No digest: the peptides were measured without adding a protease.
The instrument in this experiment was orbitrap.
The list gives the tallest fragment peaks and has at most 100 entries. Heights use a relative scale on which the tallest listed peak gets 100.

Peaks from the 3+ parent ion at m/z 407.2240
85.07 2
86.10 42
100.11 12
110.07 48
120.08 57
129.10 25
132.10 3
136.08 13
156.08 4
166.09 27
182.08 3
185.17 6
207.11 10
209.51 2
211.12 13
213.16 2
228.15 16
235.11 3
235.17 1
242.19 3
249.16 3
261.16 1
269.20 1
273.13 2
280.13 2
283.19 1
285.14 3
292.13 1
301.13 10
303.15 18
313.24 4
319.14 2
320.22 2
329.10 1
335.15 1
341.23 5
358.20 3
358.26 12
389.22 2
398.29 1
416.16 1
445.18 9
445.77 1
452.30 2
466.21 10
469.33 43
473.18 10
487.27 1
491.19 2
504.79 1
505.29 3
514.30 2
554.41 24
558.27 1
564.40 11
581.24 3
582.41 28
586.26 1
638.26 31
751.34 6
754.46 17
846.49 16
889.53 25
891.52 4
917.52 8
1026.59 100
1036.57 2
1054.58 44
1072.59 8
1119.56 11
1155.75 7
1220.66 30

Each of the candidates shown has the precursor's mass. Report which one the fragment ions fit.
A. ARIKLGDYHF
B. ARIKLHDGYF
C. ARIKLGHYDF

Pick A, ARIKLGDYHF.

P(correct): 99%
Matched peaks:
imm L/I: 86.10
imm H: 110.07
imm F: 120.08
imm Y: 136.08
y1: 166.09
b2-NH3: 211.12
b2: 228.15
b4 2+: 235.17
internal IK: 242.19
internal YH-CO: 273.13
b5-NH3 2+: 283.19
y2-H2O: 285.14
internal YH: 301.13
y2: 303.15
a3: 313.24
b6 2+: 320.22
b3: 341.23
internal RIK: 398.29
internal DYH: 416.16
b4-NH3: 452.30
y3: 466.21
b4: 469.33
internal GDYH: 473.18
a5: 554.41
b5-H2O: 564.40
y4: 581.24
b5: 582.41
y5: 638.26
y6: 751.34
b7: 754.46
a8: 889.53
b8: 917.52
a9: 1026.59
b9-H2O: 1036.57
b9: 1054.58